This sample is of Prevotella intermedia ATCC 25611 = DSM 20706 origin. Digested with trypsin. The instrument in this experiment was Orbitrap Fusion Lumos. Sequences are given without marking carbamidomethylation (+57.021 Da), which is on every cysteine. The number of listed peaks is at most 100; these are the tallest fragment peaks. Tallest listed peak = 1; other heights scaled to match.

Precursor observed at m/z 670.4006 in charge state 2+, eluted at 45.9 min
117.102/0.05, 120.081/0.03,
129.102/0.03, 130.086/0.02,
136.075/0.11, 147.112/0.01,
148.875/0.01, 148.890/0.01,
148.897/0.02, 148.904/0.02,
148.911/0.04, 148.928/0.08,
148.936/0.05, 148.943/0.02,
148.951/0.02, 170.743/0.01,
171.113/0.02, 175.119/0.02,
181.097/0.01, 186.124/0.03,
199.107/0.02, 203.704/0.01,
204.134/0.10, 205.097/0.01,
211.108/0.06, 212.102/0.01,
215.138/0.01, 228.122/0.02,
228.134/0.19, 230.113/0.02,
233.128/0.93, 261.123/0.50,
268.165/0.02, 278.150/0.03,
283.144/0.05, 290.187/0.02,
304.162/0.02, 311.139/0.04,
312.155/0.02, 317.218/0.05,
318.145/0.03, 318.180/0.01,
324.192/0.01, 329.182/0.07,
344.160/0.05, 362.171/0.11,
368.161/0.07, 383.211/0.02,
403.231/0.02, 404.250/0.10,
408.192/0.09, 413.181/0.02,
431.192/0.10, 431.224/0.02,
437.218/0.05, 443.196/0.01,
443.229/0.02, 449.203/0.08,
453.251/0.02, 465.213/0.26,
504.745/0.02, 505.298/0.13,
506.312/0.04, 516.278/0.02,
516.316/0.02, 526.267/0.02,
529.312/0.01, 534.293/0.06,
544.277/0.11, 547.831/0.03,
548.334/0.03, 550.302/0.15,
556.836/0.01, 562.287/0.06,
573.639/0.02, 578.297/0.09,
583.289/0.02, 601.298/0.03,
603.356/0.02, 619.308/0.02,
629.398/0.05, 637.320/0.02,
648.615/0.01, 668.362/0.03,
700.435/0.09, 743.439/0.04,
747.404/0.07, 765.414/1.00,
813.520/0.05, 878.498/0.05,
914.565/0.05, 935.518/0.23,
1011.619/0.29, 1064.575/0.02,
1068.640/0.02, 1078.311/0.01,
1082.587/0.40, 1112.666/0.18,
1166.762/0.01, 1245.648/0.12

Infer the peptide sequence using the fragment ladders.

Precursor: m/z 670.4006; charge: 2+; neutral mass: 1338.787 Da.

y series, read from the C-terminus, beginning at water plus a proton (19.018):
y1 175.119: +156.101 = R
y2 304.162: +129.043 = E
y3 403.231: +99.069 = V
y4 516.316: +113.085 = L/I
y5 629.398: +113.082 = L/I
y6 700.435: +71.037 = A
y7 813.520: +113.085 = L/I
y8 914.565: +101.045 = T
y9 1011.619: +97.054 = P
y10 1112.666: +101.047 = T
Delta (MH+ - last y): 227.13 = possibly A + R, or L/I + N, or Q + V

b series, read from the N-terminus, starting from a proton (1.007):
b2 228.134: +227.127 = possibly A + R, or L/I + N, or Q + V
b3 329.182: +101.048 = T

Result: [gap 227.127]TPTLALLVER, incomplete where a mass is shown. Any L could be I.

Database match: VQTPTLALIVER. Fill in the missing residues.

The gap of 227.127 is VQ, calculated 227.127.
Its calculated mass is 1338.787 Da, and the precursor gives 1338.787.

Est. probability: 0.99
Ions assigned: 175.119 y1, 211.108 b2-17, 228.134 b2, 304.162 y2, 312.155 b3-17, 329.182 b3, 403.231 y3, 506.312 y9^2, 516.316 y4, 547.831 y10-18^2, 548.334 y10-18^2 13C, 556.836 y10^2, 629.398 y5, 700.435 y6, 813.520 y7, 914.565 y8, 1011.619 y9, 1112.666 y10